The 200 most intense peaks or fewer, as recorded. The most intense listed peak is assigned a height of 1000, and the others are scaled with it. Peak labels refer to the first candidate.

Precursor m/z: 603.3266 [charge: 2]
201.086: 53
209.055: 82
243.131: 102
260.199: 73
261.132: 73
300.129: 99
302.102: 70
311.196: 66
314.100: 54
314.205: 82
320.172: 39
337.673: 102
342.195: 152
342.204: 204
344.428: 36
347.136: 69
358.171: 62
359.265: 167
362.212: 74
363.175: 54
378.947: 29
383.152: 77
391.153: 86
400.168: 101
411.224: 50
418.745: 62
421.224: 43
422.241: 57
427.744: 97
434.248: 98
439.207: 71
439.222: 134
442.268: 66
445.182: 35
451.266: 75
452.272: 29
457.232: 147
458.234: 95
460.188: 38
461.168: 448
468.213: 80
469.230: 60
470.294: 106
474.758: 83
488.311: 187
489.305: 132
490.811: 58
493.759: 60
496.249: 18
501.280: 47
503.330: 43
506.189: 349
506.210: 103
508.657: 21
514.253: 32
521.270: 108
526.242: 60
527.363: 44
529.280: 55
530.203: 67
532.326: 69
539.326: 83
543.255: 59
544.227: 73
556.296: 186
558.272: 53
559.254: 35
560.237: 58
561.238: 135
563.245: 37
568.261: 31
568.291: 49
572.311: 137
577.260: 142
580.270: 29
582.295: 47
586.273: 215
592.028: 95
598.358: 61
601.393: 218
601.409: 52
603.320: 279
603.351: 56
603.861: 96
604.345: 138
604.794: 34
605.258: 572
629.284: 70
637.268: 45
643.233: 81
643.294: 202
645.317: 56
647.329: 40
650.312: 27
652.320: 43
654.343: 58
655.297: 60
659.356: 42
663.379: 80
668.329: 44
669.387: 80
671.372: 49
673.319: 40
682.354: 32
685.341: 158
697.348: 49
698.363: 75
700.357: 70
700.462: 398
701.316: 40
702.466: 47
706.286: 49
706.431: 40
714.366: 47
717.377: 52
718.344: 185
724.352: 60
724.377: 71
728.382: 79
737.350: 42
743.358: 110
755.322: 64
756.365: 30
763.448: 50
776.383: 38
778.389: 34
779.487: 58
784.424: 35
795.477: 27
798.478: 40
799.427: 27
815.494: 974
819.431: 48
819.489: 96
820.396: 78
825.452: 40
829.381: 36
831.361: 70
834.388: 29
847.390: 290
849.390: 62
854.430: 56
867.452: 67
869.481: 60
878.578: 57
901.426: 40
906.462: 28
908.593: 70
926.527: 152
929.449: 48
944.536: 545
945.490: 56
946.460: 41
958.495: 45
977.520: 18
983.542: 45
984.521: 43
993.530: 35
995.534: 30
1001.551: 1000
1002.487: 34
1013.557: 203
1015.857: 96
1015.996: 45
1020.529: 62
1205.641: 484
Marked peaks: 260.20 y2 +IK, 359.27 y3 +V, 488.31 y4 +E, 601.39 y5 +L, 700.46 y6 +V, 815.49 y7 +D, 944.54 y8 +E, 1001.55 y9 +G, 501.28 y9++, 506.19 b4, 605.26 b5 +V, 718.34 b6 +L, 847.39 b7 +E, 946.46 b8 +V, 470.29 y4-H2O, 926.53 y8-H2O, 983.54 y9-H2O, 984.52 y9-NH3, 829.38 b7-H2O, 577.26 a5, 1205.64 p, 302.10 int GED, 342.20 int VLE, 457.23 int EDVL, 458.23 int EDVL isotope
Peptide: [Carbamidomethyl]-FGEDVLEVIK, 90%
Chemical formula: C55H88N12O18; Monoisotopic mass: 1204.6340 Da; Error: +3.9 ppm; Share of listed intensity explained: 40%; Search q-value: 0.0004; Protein match: Dedicator of cytokinesis protein 7 (Dock7, Q8R1A4); Organism: Mus musculus

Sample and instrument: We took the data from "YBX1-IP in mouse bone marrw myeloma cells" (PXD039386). Organism: Mus musculus. The protein sample was treated with trypsin for digestion. Spectra from Q Exactive HF, fragmentation method CID.